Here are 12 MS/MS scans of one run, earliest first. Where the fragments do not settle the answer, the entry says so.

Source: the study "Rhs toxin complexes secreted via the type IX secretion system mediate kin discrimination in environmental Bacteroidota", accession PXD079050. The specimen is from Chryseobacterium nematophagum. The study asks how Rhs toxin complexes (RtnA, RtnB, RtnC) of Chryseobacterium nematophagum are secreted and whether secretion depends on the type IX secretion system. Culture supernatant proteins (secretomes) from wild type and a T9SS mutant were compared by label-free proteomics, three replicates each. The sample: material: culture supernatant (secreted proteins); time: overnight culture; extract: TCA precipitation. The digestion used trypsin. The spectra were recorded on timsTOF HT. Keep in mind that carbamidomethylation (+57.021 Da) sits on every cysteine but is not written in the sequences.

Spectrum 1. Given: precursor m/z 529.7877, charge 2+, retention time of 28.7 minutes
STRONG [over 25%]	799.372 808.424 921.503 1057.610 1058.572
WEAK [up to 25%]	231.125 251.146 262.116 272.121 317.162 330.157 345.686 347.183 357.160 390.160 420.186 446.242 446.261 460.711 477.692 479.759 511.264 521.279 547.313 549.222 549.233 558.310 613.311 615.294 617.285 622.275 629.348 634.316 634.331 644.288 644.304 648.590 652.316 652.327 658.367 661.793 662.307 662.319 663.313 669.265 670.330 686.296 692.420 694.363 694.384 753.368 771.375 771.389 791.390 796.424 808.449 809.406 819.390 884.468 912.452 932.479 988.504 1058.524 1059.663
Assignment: HINFTGEIK
Conf.: 99%
Mass error: +4.9 ppm | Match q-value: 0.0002 | Precursor neutral mass: 1057.561 Da
Peak assignments: y4+ = 446.261, y5+ = 547.313, y6+ = 694.384, y7+ = 808.424, y8+ = 921.503, b2+ = 251.146, b5+ = 613.311, b6+ = 670.330, b7+ = 799.372, b8+ = 912.452, y7-NH3+ = 791.390, b3-H2O+ = 347.183, b6-H2O+ = 652.316, a7+ = 771.375, a8+ = 884.468, precursor-NH3++ = 521.279, internal-NFTG = 420.186

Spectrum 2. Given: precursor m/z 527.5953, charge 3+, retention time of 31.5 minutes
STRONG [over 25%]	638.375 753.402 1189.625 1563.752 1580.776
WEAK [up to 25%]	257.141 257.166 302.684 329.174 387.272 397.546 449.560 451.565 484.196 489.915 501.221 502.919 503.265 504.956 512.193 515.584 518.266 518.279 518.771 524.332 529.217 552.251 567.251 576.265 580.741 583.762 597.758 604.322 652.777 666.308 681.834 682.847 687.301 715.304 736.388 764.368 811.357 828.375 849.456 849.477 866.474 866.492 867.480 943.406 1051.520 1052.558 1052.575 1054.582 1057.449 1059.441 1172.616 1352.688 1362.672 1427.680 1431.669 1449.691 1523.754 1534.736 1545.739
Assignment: GGNYHWIDNHLVR
Conf.: 99%
Mass error: -0.2 ppm | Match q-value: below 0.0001 | Precursor neutral mass: 1579.764 Da
Peak assignments: y3+ = 387.272, y4+ = 524.332, y5+ = 638.375, y6+ = 753.402, y7+ = 866.492, y8+ = 1052.558, y9+ = 1189.625, y10+ = 1352.688, y10+++ = 451.565, y12+ = 1523.754, b5+ = 529.217, b7+ = 828.375, b8+ = 943.406, b9+ = 1057.449, b10++ = 597.758, y7-NH3+ = 849.456, b5-NH3+ = 512.193, b7-NH3+ = 811.357, a5+ = 501.221, precursor+ = 1580.776

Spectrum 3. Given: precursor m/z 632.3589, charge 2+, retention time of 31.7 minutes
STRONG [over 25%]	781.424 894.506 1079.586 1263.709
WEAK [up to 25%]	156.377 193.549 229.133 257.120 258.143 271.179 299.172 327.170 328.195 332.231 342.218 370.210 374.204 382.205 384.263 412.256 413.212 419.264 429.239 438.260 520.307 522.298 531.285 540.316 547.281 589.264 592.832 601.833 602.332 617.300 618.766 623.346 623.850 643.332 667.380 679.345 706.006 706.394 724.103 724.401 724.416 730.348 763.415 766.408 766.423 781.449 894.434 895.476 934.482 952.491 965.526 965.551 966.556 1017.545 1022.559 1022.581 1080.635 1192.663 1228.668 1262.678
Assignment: ALGGALGGFTSGKK
Conf.: 99%
Mass error: +3.9 ppm | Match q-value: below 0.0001 | Taxon: Chryseobacterium nematophagum | Precursor neutral mass: 1262.703 Da
Peak assignments: y3+ = 332.231, y4+ = 419.264, y5+ = 520.307, y6+ = 667.380, y7+ = 724.401, y8+ = 781.424, y9+ = 894.506, y10+ = 965.551, y11+ = 1022.559, y12+ = 1079.586, y13+ = 1192.663, b4+ = 299.172, b5+ = 370.210, b7+ = 540.316, y7-H2O+ = 706.394, y8-H2O+ = 763.415, y8-H2O++ = 382.205, a4+ = 271.179, precursor-H2O++ = 623.346, precursor-NH3++ = 623.850, precursor+ = 1263.709, internal-TSGK = 374.204, y10+ isotope = 966.556

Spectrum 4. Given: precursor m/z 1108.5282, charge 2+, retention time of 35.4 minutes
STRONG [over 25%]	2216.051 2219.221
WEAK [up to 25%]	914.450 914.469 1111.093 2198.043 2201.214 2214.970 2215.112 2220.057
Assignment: DIDYINAHATSTPIGDANEAK
Conf.: 60%
Precursor neutral mass: 2215.042 Da
Peak assignments: y9+ = 914.450, precursor+ = 2216.051

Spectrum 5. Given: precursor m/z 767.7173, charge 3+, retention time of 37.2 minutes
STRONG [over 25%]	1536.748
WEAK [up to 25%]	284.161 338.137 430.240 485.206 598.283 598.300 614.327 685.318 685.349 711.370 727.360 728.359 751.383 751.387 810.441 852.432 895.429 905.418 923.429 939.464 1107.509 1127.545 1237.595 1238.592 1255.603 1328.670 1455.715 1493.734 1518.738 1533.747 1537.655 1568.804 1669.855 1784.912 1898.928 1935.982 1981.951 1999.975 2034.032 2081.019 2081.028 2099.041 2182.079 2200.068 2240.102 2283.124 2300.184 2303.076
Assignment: TTVTDNTLSLQGMEVSM[+15.9949]TTKK
Conf.: 99%
Mass error: +2.7 ppm | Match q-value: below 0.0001 | Precursor neutral mass: 2300.130 Da
Peak assignments: y6+ = 711.370, y7+ = 810.441, y10+ = 1127.545, y11+ = 1255.603, y13+ = 1455.715, y13++ = 728.359, y14+ = 1568.804, y15+ = 1669.855, y17+ = 1898.928, y18+ = 1999.975, y19+ = 2099.041, y20+ = 2200.068, y11-H2O+ = 1237.595, y11-NH3+ = 1238.592, y18-CH4SO+ = 1935.982, y18-H2O+ = 1981.951, y19-H2O+ = 2081.028, y20-H2O+ = 2182.079, b3-H2O+ = 284.161

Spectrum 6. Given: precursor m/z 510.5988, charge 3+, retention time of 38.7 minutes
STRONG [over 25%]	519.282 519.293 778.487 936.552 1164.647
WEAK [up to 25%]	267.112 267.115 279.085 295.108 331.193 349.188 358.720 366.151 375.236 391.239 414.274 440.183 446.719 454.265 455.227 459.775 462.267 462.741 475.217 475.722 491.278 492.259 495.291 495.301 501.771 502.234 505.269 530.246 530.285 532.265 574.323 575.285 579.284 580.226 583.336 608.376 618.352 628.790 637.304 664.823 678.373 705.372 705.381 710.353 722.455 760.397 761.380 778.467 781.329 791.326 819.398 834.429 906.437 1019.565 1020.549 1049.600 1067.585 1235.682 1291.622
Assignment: MYAPMGTGILYGKK
Conf.: 99%
Mass error: -2.4 ppm | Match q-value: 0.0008 | Taxon: Chryseobacterium nematophagum | Precursor neutral mass: 1528.775 Da
Peak assignments: y4+ = 495.291, y5+ = 608.376, y7+ = 778.487, y9+ = 936.552, y10+ = 1067.585, y11+ = 1164.647, y12+ = 1235.682, y12++ = 618.352, b2+ = 295.108, b3+ = 366.151, y9-H2O++ = 459.775, y10-H2O+ = 1049.600, y11-NH3++ = 574.323, b8-H2O+ = 791.326, a2+ = 267.115, internal-YGK = 349.188

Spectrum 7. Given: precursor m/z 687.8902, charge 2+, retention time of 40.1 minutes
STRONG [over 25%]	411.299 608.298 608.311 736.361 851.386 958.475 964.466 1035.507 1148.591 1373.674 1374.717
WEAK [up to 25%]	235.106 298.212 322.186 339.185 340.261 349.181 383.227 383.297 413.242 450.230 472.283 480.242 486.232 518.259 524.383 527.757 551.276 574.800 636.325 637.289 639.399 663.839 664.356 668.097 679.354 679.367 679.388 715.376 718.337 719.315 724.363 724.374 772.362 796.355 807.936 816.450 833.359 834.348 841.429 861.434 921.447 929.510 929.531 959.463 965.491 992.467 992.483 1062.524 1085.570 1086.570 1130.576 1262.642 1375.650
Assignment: LILALDQGTTSSR
Conf.: 99%
Mass error: +10.5 ppm | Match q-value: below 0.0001 | Taxon: Chryseobacterium nematophagum | Precursor neutral mass: 1373.766 Da
Peak assignments: y3+ = 349.181, y4+ = 450.230, y5+ = 551.276, y6+ = 608.298, y7+ = 736.361, y8+ = 851.386, y9+ = 964.466, y10+ = 1035.507, y10++ = 518.259, y11+ = 1148.591, y11++ = 574.800, b3+ = 340.261, b4+ = 411.299, b5+ = 524.383, b6+ = 639.399, y7-H2O+ = 718.337, y8-NH3+ = 834.348, y11-H2O+ = 1130.576, precursor-NH3++ = 679.367, internal-ILA = 298.212, internal-LALD = 413.242

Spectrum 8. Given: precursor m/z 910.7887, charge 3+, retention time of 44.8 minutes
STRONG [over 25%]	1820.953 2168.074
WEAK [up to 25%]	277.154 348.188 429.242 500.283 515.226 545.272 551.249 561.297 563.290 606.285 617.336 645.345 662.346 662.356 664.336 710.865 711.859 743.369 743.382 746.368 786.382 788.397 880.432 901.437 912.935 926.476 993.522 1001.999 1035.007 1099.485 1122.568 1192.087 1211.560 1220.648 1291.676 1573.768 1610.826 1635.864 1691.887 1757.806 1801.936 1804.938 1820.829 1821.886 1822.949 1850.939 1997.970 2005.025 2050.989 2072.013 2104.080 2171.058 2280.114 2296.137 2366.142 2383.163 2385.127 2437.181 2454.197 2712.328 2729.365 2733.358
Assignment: LYASQVAM[+15.9949]DTTIEAVQIHGGYGYVK
Conf.: 99%
Mass error: +2.6 ppm | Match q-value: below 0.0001 | Precursor neutral mass: 2729.344 Da
Peak assignments: y7+ = 743.369, y9+ = 993.522, y10++ = 561.297, y11+ = 1220.648, y12+ = 1291.676, y13++ = 710.865, y18+ = 1997.970, y19++ = 1035.007, y20+ = 2168.074, y21+ = 2296.137, y22+ = 2383.163, y22++ = 1192.087, y23+ = 2454.197, b2+ = 277.154, b3+ = 348.188, b5+ = 563.290, b6+ = 662.346, b8+ = 880.432, b17+ = 1850.939, y19-H2O+ = 2050.989, y20-CH4SO+ = 2104.080, y22-NH3+ = 2366.142, y23-NH3+ = 2437.181, b5-H2O+ = 545.272

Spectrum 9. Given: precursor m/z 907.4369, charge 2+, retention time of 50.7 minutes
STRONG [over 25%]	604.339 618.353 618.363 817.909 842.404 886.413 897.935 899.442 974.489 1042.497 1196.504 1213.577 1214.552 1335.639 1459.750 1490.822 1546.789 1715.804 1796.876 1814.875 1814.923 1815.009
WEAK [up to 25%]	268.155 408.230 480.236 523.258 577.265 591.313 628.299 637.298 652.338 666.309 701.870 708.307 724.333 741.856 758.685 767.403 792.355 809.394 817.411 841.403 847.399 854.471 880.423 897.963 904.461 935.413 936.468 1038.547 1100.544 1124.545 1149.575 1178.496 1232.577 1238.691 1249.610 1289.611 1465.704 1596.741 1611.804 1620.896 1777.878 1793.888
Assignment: SLMFGEACSNVPIFKN
Conf.: 90%
Mass error: +3.0 ppm | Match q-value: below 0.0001 | Taxon: Chryseobacterium nematophagum | Precursor neutral mass: 1812.859 Da
Peak assignments: y3+ = 408.230, y5+ = 618.363, y10+ = 1149.575, y12+ = 1335.639, y13++ = 741.856, b11+ = 1196.504, b15++ = 841.403, y14-NH3+ = 1596.741, b11-H2O+ = 1178.496
Probable second peptide in the scan: FFIDNSEAYSSGIWQAHYTTINR, charge 3, m/z 907.43; its peaks: b4+ = 523.258, y5+ = 604.339, b5+ = 637.298, b6+ = 724.333, y6+ = 767.403, y7+ = 904.461, y12+ = 1459.750, y13+ = 1546.789, y15+ = 1796.876

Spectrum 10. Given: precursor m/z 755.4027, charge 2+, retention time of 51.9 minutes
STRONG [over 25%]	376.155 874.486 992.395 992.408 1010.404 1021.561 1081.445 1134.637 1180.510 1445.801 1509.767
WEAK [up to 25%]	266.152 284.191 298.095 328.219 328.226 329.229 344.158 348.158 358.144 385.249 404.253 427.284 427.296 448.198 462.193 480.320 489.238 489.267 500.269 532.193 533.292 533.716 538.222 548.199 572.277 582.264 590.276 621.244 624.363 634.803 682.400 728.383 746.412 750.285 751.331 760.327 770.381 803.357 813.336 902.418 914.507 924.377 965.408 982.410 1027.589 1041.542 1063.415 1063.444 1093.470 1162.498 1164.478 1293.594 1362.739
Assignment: M[+15.9949]DIIFDLIEKEK
Conf.: 99%
Mass error: +7.4 ppm | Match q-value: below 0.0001 | Taxon: Chryseobacterium nematophagum | Precursor neutral mass: 1508.791 Da
Peak assignments: y3+ = 404.253, y4+ = 533.292, y7+ = 874.486, y8+ = 1021.561, y9+ = 1134.637, y10++ = 624.363, y11+ = 1362.739, b3+ = 376.155, b4+ = 489.238, b6+ = 751.331, b3-H2O+ = 358.144, a3+ = 348.158, internal-DIIF = 489.267, internal-IEKE = 500.269

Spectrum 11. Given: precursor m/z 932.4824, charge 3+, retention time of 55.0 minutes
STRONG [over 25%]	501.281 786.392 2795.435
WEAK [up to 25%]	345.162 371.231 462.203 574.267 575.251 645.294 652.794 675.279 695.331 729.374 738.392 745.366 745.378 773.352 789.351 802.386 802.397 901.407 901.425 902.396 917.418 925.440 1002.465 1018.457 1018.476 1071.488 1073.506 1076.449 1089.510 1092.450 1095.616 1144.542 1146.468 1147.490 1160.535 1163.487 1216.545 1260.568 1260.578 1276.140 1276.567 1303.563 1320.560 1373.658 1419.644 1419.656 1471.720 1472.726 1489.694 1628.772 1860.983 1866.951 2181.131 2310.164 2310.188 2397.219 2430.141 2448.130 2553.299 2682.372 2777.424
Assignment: LEGVSEDVVKGTEEDIQTLTDKYVK
Conf.: 90%
Mass error: +4.6 ppm | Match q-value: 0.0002 | Taxon: Chryseobacterium nematophagum | Precursor neutral mass: 2794.425 Da
Peak assignments: y9+ = 1095.616, y19+ = 2181.131, y20+ = 2310.164, y21+ = 2397.219, y23+ = 2553.299, y24+ = 2682.372, b14+ = 1472.726, precursor+ = 2795.435
Probable second peptide in the scan: NMVTGAAQMDGAILVCAATDGPM[+15.9949]PQTR, charge 3, m/z 931.44; its peaks: b3+ = 345.162, y4+ = 501.281, b6+ = 574.267, y6+ = 745.366, y7+ = 802.397, y8+ = 917.418, y10+ = 1089.510, b12+ = 1147.490, b13+ = 1260.578, b14+ = 1373.658, y13+ = 1419.644

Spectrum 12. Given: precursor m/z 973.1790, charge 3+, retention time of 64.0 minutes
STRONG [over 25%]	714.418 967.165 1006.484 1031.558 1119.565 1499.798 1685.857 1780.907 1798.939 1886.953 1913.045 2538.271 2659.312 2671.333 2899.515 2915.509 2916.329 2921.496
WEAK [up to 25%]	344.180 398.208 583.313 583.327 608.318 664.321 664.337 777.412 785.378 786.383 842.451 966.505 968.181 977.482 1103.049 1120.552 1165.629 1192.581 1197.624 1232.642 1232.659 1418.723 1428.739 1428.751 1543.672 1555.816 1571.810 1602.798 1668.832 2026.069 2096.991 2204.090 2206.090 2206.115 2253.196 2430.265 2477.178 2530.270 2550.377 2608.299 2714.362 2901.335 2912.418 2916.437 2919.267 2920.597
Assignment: KPIFDIPGYPSVNAGELIDNLM[+15.9949]EQIK
Conf.: 90%
Mass error: +7.1 ppm | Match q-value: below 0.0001 | Precursor neutral mass: 2916.515 Da
Peak assignments: y5+ = 664.337, y6+ = 777.412, y8+ = 1006.484, y9+ = 1119.565, y10+ = 1232.659, y12+ = 1418.723, y17+ = 1886.953, y20+ = 2204.090, b6+ = 714.418, b9+ = 1031.558, b11++ = 608.318, b13+ = 1428.751, b14+ = 1499.798, b16+ = 1685.857, b17+ = 1798.939, b23+ = 2530.270, b5-H2O+ = 583.327, b11-H2O+ = 1197.624, b16-NH3+ = 1668.832, b17-H2O+ = 1780.907, precursor-H2O+++ = 967.165